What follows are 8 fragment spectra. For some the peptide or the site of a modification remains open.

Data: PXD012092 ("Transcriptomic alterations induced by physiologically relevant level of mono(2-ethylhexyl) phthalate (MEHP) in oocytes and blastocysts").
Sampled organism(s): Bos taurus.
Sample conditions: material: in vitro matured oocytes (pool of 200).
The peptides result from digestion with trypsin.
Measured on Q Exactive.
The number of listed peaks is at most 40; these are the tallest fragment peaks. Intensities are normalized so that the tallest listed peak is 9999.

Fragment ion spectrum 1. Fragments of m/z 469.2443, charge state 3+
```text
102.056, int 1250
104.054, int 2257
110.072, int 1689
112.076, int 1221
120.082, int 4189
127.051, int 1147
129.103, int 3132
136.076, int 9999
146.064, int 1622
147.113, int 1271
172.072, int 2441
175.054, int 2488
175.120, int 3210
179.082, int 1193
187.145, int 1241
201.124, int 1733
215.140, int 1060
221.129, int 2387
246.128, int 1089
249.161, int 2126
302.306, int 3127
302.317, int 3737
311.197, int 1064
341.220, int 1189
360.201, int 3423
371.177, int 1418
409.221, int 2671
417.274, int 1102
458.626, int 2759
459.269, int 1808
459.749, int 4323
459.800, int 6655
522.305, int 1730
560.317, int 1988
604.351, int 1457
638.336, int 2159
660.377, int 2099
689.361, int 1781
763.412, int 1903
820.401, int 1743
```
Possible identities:
1. GNVTTIMETVGQR 0.99
Calculated monoisotopic mass: 1404.7031 Da | Explained intensity: 21% | Bonds covered: 7 of 12
Fragment assignments:
```text
102.056, int 1250 (imm(E))
104.054, int 2257 (imm(M))
110.072, int 1689 (none)
112.076, int 1221 (none)
120.082, int 4189 (none)
127.051, int 1147 (none)
129.103, int 3132 (none)
136.076, int 9999 (none)
146.064, int 1622 (none)
147.113, int 1271 (none)
172.072, int 2441 (b(2))
175.054, int 2488 (none)
175.120, int 3210 (y(1))
179.082, int 1193 (none)
187.145, int 1241 (none)
201.124, int 1733 (none)
215.140, int 1060 (none)
221.129, int 2387 (none)
246.128, int 1089 (none)
249.161, int 2126 (none)
302.306, int 3127 (none)
302.317, int 3737 (none)
311.197, int 1064 (none)
341.220, int 1189 (none)
360.201, int 3423 (y(3))
371.177, int 1418 (none)
409.221, int 2671 (none)
417.274, int 1102 (none)
458.626, int 2759 (none)
459.269, int 1808 (y(4))
459.749, int 4323 (none)
459.800, int 6655 (none)
522.305, int 1730 (none)
560.317, int 1988 (y(5))
604.351, int 1457 (none)
638.336, int 2159 (none)
660.377, int 2099 (none)
689.361, int 1781 (y(6))
763.412, int 1903 (none)
820.401, int 1743 (y(7))
```

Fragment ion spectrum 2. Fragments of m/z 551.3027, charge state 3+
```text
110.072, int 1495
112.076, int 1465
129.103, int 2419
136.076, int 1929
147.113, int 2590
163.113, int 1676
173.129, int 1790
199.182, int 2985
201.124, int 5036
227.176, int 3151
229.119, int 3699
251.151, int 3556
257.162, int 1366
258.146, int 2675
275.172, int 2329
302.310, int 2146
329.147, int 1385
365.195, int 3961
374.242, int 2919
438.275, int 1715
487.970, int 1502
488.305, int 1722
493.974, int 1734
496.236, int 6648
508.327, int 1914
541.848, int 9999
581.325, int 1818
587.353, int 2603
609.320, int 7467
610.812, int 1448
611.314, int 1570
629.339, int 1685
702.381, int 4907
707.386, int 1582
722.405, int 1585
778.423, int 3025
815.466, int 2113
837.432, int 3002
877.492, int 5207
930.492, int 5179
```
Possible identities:
1. LHNMIIDLDNVVQK 0.99
Calculated monoisotopic mass: 1650.8763 Da | Explained intensity: 64% | Bonds covered: 11 of 13
Fragment assignments:
```text
110.072, int 1495 (imm(H))
112.076, int 1465 (none)
129.103, int 2419 (y(1)-18)
136.076, int 1929 (none)
147.113, int 2590 (y(1))
163.113, int 1676 (none)
173.129, int 1790 (none)
199.182, int 2985 (II-28 internal)
201.124, int 5036 (ID-28 internal)
227.176, int 3151 (II internal)
229.119, int 3699 (ID internal)
251.151, int 3556 (b(2))
257.162, int 1366 (y(2)-18)
258.146, int 2675 (y(2)-17)
275.172, int 2329 (y(2))
302.310, int 2146 (none)
329.147, int 1385 (DNV internal)
365.195, int 3961 (b(3))
374.242, int 2919 (y(3))
438.275, int 1715 (none)
487.970, int 1502 (none)
488.305, int 1722 (none)
493.974, int 1734 (none)
496.236, int 6648 (b(4))
508.327, int 1914 (none)
541.848, int 9999 (none)
581.325, int 1818 (a(5))
587.353, int 2603 (y(5))
609.320, int 7467 (b(5))
610.812, int 1448 (none)
611.314, int 1570 (none)
629.339, int 1685 (none)
702.381, int 4907 (y(6))
707.386, int 1582 (none)
722.405, int 1585 (b(6))
778.423, int 3025 (none)
815.466, int 2113 (y(7))
837.432, int 3002 (b(7))
877.492, int 5207 (none)
930.492, int 5179 (y(8))
```

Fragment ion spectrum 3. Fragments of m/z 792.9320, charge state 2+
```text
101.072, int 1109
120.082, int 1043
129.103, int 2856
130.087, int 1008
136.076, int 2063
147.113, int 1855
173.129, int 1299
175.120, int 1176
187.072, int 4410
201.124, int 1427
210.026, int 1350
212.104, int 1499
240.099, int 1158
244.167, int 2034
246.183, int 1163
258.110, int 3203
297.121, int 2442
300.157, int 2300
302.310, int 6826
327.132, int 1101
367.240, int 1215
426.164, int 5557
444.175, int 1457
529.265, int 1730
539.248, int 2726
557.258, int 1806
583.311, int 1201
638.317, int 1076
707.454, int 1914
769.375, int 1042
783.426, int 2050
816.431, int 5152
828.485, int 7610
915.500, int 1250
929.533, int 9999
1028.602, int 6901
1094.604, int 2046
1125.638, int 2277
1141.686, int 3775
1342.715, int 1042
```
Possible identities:
1. EGAGELVTPDASVLVK 0.99
Calculated monoisotopic mass: 1583.8407 Da | Explained intensity: 65% | Bonds covered: 8 of 15
Fragment assignments:
```text
101.072, int 1109 (none)
120.082, int 1043 (none)
129.103, int 2856 (y(1)-18)
130.087, int 1008 (y(1)-17)
136.076, int 2063 (none)
147.113, int 1855 (y(1))
173.129, int 1299 (VT-28 internal)
175.120, int 1176 (none)
187.072, int 4410 (b(2))
201.124, int 1427 (VT internal)
210.026, int 1350 (none)
212.104, int 1499 (none)
240.099, int 1158 (b(3)-18)
244.167, int 2034 (none)
246.183, int 1163 (y(2))
258.110, int 3203 (b(3))
297.121, int 2442 (b(4)-18)
300.157, int 2300 (GEL internal)
302.310, int 6826 (none)
327.132, int 1101 (none)
367.240, int 1215 (none)
426.164, int 5557 (b(5)-18)
444.175, int 1457 (b(5))
529.265, int 1730 (a(6))
539.248, int 2726 (b(6)-18)
557.258, int 1806 (b(6))
583.311, int 1201 (PDASVL internal)
638.317, int 1076 (b(7)-18)
707.454, int 1914 (none)
769.375, int 1042 (none)
783.426, int 2050 (none)
816.431, int 5152 (none)
828.485, int 7610 (y(8))
915.500, int 1250 (none)
929.533, int 9999 (y(9))
1028.602, int 6901 (y(10))
1094.604, int 2046 (none)
1125.638, int 2277 (none)
1141.686, int 3775 (y(11))
1342.715, int 1042 (none)
```

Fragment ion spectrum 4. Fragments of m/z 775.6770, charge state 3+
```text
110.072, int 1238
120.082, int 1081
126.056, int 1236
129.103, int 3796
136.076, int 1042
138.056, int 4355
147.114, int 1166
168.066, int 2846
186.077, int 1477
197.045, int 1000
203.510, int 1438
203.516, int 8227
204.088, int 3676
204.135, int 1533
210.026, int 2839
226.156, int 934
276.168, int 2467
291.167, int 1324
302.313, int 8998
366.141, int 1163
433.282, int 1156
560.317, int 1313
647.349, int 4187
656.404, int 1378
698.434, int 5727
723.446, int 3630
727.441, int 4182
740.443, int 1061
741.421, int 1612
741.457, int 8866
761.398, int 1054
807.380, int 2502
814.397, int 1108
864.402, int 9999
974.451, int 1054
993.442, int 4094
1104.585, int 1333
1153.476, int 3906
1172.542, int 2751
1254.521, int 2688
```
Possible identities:
1. PKHEFSVDMTC[Carbamidomethyl]EGC[Carbamidomethyl]SNAVTR 0.90
Calculated monoisotopic mass: 2323.9984 Da | Explained intensity: 32% | Bonds covered: 9 of 19
Fragment assignments:
```text
110.072, int 1238 (imm(H))
120.082, int 1081 (imm(F))
126.056, int 1236 (none)
129.103, int 3796 (none)
136.076, int 1042 (none)
138.056, int 4355 (none)
147.114, int 1166 (none)
168.066, int 2846 (none)
186.077, int 1477 (none)
197.045, int 1000 (none)
203.510, int 1438 (none)
203.516, int 8227 (none)
204.088, int 3676 (none)
204.135, int 1533 (none)
210.026, int 2839 (none)
226.156, int 934 (b(2))
276.168, int 2467 (y(2))
291.167, int 1324 (none)
302.313, int 8998 (none)
366.141, int 1163 (none)
433.282, int 1156 (none)
560.317, int 1313 (y(5))
647.349, int 4187 (y(6))
656.404, int 1378 (none)
698.434, int 5727 (none)
723.446, int 3630 (none)
727.441, int 4182 (none)
740.443, int 1061 (none)
741.421, int 1612 (none)
741.457, int 8866 (none)
761.398, int 1054 (none)
807.380, int 2502 (y(7))
814.397, int 1108 (none)
864.402, int 9999 (y(8))
974.451, int 1054 (none)
993.442, int 4094 (y(9))
1104.585, int 1333 (none)
1153.476, int 3906 (y(10))
1172.542, int 2751 (b(10))
1254.521, int 2688 (y(11))
```

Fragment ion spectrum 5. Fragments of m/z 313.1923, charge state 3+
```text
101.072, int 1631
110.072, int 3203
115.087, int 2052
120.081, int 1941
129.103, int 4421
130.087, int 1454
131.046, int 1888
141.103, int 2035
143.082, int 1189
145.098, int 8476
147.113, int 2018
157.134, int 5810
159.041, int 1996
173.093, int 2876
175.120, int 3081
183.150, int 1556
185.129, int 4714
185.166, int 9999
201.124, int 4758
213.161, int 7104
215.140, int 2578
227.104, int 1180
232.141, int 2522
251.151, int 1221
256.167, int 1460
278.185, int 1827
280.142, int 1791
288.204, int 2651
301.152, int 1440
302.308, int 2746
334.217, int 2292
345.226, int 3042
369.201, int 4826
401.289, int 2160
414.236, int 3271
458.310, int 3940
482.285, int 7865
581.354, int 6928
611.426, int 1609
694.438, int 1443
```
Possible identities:
1. TAALVLHGR 0.99
Calculated monoisotopic mass: 936.5505 Da | Explained intensity: 33% | Bonds covered: 7 of 8
Fragment assignments:
```text
101.072, int 1631 (none)
110.072, int 3203 (imm(H))
115.087, int 2052 (none)
120.081, int 1941 (none)
129.103, int 4421 (none)
130.087, int 1454 (none)
131.046, int 1888 (none)
141.103, int 2035 (none)
143.082, int 1189 (none)
145.098, int 8476 (a(2))
147.113, int 2018 (none)
157.134, int 5810 (none)
159.041, int 1996 (none)
173.093, int 2876 (b(2))
175.120, int 3081 (y(1))
183.150, int 1556 (none)
185.129, int 4714 (none)
185.166, int 9999 (none)
201.124, int 4758 (none)
213.161, int 7104 (none)
215.140, int 2578 (none)
227.104, int 1180 (none)
232.141, int 2522 (y(2))
251.151, int 1221 (none)
256.167, int 1460 (AAL internal)
278.185, int 1827 (none)
280.142, int 1791 (none)
288.204, int 2651 (none)
301.152, int 1440 (none)
302.308, int 2746 (none)
334.217, int 2292 (none)
345.226, int 3042 (none)
369.201, int 4826 (y(3))
401.289, int 2160 (none)
414.236, int 3271 (none)
458.310, int 3940 (none)
482.285, int 7865 (y(4))
581.354, int 6928 (y(5))
611.426, int 1609 (none)
694.438, int 1443 (y(6))
```

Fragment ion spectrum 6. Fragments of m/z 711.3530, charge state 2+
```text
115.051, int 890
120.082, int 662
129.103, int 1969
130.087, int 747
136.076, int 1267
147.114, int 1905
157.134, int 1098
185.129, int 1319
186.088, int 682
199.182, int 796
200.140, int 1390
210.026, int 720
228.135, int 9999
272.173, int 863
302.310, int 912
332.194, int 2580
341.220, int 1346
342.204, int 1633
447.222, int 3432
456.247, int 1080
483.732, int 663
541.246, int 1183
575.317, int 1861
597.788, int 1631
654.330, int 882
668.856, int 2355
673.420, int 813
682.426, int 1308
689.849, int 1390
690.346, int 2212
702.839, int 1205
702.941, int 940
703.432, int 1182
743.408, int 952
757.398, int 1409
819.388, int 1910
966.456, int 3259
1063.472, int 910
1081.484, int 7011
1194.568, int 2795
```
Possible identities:
1. NLIMKGTEMC[Carbamidomethyl]PK 0.90
Calculated monoisotopic mass: 1420.6877 Da | Explained intensity: 46% | Bonds covered: 4 of 11
Fragment assignments:
```text
115.051, int 890 (none)
120.082, int 662 (none)
129.103, int 1969 (y(1)-18)
130.087, int 747 (y(1)-17)
136.076, int 1267 (none)
147.114, int 1905 (y(1))
157.134, int 1098 (none)
185.129, int 1319 (none)
186.088, int 682 (none)
199.182, int 796 (none)
200.140, int 1390 (a(2))
210.026, int 720 (none)
228.135, int 9999 (b(2))
272.173, int 863 (none)
302.310, int 912 (none)
332.194, int 2580 (none)
341.220, int 1346 (b(3))
342.204, int 1633 (none)
447.222, int 3432 (none)
456.247, int 1080 (none)
483.732, int 663 (none)
541.246, int 1183 (y(9)^2)
575.317, int 1861 (none)
597.788, int 1631 (y(10)^2)
654.330, int 882 (y(11)^2)
668.856, int 2355 (none)
673.420, int 813 (none)
682.426, int 1308 (none)
689.849, int 1390 (none)
690.346, int 2212 (none)
702.839, int 1205 (parent-17^2)
702.941, int 940 (none)
703.432, int 1182 (none)
743.408, int 952 (none)
757.398, int 1409 (none)
819.388, int 1910 (none)
966.456, int 3259 (none)
1063.472, int 910 (y(9)-18)
1081.484, int 7011 (y(9))
1194.568, int 2795 (y(10))
```

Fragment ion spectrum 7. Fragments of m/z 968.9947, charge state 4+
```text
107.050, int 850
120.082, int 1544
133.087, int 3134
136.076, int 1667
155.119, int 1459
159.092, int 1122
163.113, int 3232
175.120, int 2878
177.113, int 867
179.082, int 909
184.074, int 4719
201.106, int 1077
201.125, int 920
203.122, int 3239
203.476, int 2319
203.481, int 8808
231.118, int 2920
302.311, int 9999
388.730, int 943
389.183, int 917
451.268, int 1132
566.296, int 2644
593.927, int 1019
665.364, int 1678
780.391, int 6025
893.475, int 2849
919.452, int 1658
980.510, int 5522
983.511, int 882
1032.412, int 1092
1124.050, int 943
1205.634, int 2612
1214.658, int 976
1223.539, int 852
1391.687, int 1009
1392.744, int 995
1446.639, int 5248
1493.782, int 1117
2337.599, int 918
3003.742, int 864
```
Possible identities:
1. VMIFYHQPDEDAPMATAVLHLTGIELSLDVDIYR 0.90
Calculated monoisotopic mass: 3871.9165 Da | Explained intensity: 48% | Bonds covered: 12 of 33
Fragment assignments:
```text
107.050, int 850 (none)
120.082, int 1544 (imm(F))
133.087, int 3134 (none)
136.076, int 1667 (imm(Y))
155.119, int 1459 (none)
159.092, int 1122 (none)
163.113, int 3232 (none)
175.120, int 2878 (y(1))
177.113, int 867 (none)
179.082, int 909 (none)
184.074, int 4719 (none)
201.106, int 1077 (none)
201.125, int 920 (LS internal)
203.122, int 3239 (a(2))
203.476, int 2319 (none)
203.481, int 8808 (none)
231.118, int 2920 (b(2))
302.311, int 9999 (none)
388.730, int 943 (none)
389.183, int 917 (none)
451.268, int 1132 (y(3))
566.296, int 2644 (y(4))
593.927, int 1019 (none)
665.364, int 1678 (y(5))
780.391, int 6025 (y(6))
893.475, int 2849 (y(7))
919.452, int 1658 (b(7))
980.510, int 5522 (y(8))
983.511, int 882 (none)
1032.412, int 1092 (none)
1124.050, int 943 (none)
1205.634, int 2612 (y(22)-17^2)
1214.658, int 976 (none)
1223.539, int 852 (none)
1391.687, int 1009 (none)
1392.744, int 995 (y(12))
1446.639, int 5248 (b(12))
1493.782, int 1117 (y(13))
2337.599, int 918 (none)
3003.742, int 864 (none)
```

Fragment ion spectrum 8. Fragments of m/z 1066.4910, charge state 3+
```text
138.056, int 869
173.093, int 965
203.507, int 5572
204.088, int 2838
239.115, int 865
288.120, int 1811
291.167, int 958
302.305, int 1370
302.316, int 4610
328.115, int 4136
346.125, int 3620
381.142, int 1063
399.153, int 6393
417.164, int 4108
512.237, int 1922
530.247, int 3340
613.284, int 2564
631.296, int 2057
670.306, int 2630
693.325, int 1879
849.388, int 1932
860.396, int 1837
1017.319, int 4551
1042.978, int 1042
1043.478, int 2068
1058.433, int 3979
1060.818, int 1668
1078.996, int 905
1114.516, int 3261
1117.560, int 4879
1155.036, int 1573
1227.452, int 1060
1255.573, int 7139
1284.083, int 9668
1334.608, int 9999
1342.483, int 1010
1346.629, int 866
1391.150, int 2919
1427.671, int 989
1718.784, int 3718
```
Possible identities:
1. EDTALTGPGEAAGATHPGAQGEETC[Carbamidomethyl]GQAASSLR 0.60
Fragment assignments:
```text
138.056, int 869 (none)
173.093, int 965 (TA internal)
203.507, int 5572 (none)
204.088, int 2838 (none)
239.115, int 865 (TH internal)
288.120, int 1811 (DTA internal)
291.167, int 958 (none)
302.305, int 1370 (none)
302.316, int 4610 (none)
328.115, int 4136 (b(3)-18)
346.125, int 3620 (b(3))
381.142, int 1063 (none)
399.153, int 6393 (b(4)-18)
417.164, int 4108 (b(4))
512.237, int 1922 (b(5)-18)
530.247, int 3340 (b(5))
613.284, int 2564 (b(6)-18)
631.296, int 2057 (b(6))
670.306, int 2630 (b(7)-18)
693.325, int 1879 (none)
849.388, int 1932 (none)
860.396, int 1837 (none)
1017.319, int 4551 (none)
1042.978, int 1042 (y(21)^2)
1043.478, int 2068 (y(21)^2 M+1)
1058.433, int 3979 (none)
1060.818, int 1668 (parent-17^3)
1078.996, int 905 (none)
1114.516, int 3261 (none)
1117.560, int 4879 (none)
1155.036, int 1573 (none)
1227.452, int 1060 (none)
1255.573, int 7139 (y(26)^2)
1284.083, int 9668 (y(27)^2)
1334.608, int 9999 (y(28)^2)
1342.483, int 1010 (none)
1346.629, int 866 (none)
1391.150, int 2919 (y(29)^2)
1427.671, int 989 (none)
1718.784, int 3718 (y(17))
```